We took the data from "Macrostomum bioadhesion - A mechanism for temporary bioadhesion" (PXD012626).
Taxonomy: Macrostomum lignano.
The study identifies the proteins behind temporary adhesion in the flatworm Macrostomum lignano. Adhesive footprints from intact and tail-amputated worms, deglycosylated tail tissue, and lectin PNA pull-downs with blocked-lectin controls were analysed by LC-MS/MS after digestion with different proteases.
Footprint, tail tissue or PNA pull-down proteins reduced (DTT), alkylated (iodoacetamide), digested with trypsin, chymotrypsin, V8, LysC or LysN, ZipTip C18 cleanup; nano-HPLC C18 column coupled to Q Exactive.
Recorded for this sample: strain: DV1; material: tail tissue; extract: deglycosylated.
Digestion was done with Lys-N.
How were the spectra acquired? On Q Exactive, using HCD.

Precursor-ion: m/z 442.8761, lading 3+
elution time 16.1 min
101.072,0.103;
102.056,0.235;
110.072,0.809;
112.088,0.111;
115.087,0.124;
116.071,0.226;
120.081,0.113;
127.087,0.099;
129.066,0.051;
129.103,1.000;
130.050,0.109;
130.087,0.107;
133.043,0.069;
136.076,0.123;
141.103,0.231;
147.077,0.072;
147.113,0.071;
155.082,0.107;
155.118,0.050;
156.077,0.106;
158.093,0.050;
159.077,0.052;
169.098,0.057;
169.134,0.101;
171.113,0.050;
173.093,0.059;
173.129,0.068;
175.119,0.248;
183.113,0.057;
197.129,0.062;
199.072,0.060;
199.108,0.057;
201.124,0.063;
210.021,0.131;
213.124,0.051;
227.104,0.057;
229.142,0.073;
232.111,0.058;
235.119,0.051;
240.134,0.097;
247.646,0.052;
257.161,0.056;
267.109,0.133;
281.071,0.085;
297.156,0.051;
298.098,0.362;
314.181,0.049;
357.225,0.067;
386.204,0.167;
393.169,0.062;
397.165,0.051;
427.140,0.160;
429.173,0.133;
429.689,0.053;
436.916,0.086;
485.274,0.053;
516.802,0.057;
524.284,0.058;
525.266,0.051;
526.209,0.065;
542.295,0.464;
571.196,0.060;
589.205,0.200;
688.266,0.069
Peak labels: 110.072 immonium H, 542.295 b5, 102.056 immonium E, 589.205 y5, 386.204 b3, 427.140 C[Carbamidomethyl]HE internal, 429.173 y4, 101.072 immonium Q, 240.134 b2-NH3, 133.043 immonium C(cam), 526.209 VC[Carbamidomethyl]HE internal, 393.169 y7²⁺, 571.196 y5-H2O, 524.284 b5-H2O, 257.161 b2, 485.274 b4, 397.165 VC[Carbamidomethyl]H internal, 525.266 b5-NH3
Possible identities:
1. KQEVGPVC[Carbamidomethyl]HESG, high
Modifications: carbamidomethylation on C8; Theoretical neutral mass: 1325.6034 Da; Share of listed intensity explained: 36%; Bond coverage: 6 of 11; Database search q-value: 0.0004; Neutral mass: 1325.606 Da; Residues the ladder does not order: K1-Q2, P6-V7, H9-G12